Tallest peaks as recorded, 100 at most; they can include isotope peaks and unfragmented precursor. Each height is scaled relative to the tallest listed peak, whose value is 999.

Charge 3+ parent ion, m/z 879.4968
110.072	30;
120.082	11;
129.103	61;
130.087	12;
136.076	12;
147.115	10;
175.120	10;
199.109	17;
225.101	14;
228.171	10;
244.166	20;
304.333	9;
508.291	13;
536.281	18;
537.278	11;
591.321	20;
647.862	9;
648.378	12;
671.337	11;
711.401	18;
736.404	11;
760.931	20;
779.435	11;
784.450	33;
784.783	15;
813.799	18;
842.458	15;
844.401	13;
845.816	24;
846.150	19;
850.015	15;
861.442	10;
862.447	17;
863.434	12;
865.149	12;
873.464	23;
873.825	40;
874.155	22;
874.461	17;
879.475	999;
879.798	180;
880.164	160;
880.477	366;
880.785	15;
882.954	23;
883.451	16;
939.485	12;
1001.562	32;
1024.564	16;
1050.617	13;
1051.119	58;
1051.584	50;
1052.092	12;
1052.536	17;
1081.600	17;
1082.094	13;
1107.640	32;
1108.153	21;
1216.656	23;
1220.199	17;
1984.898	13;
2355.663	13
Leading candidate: not identified

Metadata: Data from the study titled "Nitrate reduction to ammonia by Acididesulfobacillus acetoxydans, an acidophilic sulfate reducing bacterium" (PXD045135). This sample is of Acididesulfobacillus acetoxydans origin. Recorded for this sample: strain: DSM 29876; material: cells; medium: anoxic basal medium with glycerol and yeast extract; time: mid-exponential phase; treatment: nitrate as electron acceptor (20 mM nitrate). enzyme=trypsin. Setup: Orbitrap Exploris 480, HCD.